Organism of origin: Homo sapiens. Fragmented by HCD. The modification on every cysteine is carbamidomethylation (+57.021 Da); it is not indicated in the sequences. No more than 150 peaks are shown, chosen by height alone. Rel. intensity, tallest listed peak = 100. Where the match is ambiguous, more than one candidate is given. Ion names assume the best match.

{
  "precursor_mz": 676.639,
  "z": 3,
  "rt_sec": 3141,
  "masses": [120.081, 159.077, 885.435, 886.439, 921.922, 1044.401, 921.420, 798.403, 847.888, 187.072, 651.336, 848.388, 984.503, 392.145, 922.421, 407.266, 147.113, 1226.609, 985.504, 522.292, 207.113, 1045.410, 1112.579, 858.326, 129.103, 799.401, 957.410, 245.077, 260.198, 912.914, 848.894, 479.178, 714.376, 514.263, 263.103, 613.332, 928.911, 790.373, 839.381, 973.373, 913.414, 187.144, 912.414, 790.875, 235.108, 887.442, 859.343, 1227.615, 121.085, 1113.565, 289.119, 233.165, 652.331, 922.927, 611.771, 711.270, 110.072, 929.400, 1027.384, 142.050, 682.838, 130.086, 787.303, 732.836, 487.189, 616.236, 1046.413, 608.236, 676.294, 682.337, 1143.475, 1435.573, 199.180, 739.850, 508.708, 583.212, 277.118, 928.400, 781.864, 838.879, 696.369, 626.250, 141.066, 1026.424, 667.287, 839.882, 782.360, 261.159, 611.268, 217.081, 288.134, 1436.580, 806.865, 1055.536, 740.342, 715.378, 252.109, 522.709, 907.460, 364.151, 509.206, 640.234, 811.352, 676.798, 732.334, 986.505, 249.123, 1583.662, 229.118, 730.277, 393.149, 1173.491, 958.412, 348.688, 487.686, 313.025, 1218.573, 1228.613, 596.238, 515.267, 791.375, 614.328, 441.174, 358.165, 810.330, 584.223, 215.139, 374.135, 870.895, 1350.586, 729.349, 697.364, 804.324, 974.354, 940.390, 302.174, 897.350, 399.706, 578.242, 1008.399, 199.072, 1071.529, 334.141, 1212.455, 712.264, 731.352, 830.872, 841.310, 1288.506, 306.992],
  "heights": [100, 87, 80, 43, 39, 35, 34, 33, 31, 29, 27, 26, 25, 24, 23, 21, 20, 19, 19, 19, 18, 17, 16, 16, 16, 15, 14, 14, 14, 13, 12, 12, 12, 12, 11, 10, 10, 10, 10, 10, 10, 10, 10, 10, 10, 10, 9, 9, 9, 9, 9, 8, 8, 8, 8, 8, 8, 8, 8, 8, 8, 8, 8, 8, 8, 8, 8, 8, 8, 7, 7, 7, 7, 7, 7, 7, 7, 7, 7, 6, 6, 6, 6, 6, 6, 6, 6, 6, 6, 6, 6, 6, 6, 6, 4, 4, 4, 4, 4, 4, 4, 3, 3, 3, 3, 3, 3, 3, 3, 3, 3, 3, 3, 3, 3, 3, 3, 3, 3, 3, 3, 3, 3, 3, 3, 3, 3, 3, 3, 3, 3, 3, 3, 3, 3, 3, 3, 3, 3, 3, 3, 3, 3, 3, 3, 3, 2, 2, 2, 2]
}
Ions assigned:
147.113 → y1
260.198 → y2
407.266 → y3
522.292 → y4
651.336 → y5
798.403 → y6
399.706 → y6^2
885.435 → y7
984.503 → y8
1055.536 → y9
1226.609 → y11
682.337 → y12^2
739.850 → y13^2
790.373 → y14^2
847.888 → y15^2
921.420 → y16^2
187.072 → b2
334.141 → b3
973.373 → b9
487.189 → b9^2
1044.401 → b10
522.709 → b10^2
1143.475 → b11
129.103 → y1-H2O
130.086 → y1-NH3
781.864 → y14-NH3^2
838.879 → y15-H2O^2
839.381 → y15-NH3^2
912.414 → y16-H2O^2
912.914 → y16-NH3^2
1027.384 → b10-NH3
159.077 → a2
199.072 → DT-H2O internal
207.113 → SF-CO internal
217.081 → DT internal
233.165 → FI-CO internal
235.108 → SF internal
245.077 → ED internal
249.123 → FE-CO internal
252.109 → HN internal
261.159 → FI internal
263.103 → FD internal
277.118 → FE internal
364.151 → FDT internal
374.135 → FED-H2O internal
392.145 → FED internal
479.178 → FDTD internal
110.072 → immonium H
120.081 → immonium F
121.085 → immonium F+i
393.149 → FED internal+i
487.686 → b9^2+i
682.838 → y12^2+i
782.360 → y14-NH3^2+i
790.875 → y14^2+i
791.375 → y14^2+2i
799.401 → y6+i
839.882 → y15-NH3^2+i
848.388 → y15^2+i
848.894 → y15^2+2i
886.439 → y7+i
887.442 → y7+2i
913.414 → y16-NH3^2+i
921.922 → y16^2+i
922.421 → y16^2+2i
922.927 → y16^2+3i
985.504 → y8+i
986.505 → y8+2i
1045.410 → b10+i
1046.413 → b10+2i
1227.615 → y11+i
1228.613 → y11+2i
First choice: N(+0.98)AFDTDHNGAVSFEDFIK [99%]
Molecular formula: C90H126N22O32; Monoisotopic mass: 2026.8909 Da; Explained intensity: 73%; From protein: Kv channel-interacting protein 4 (KCNIP4, Q6PIL6); Observed mass: 2026.895 Da; Residues the ladder does not order: N1-A2, N8-G9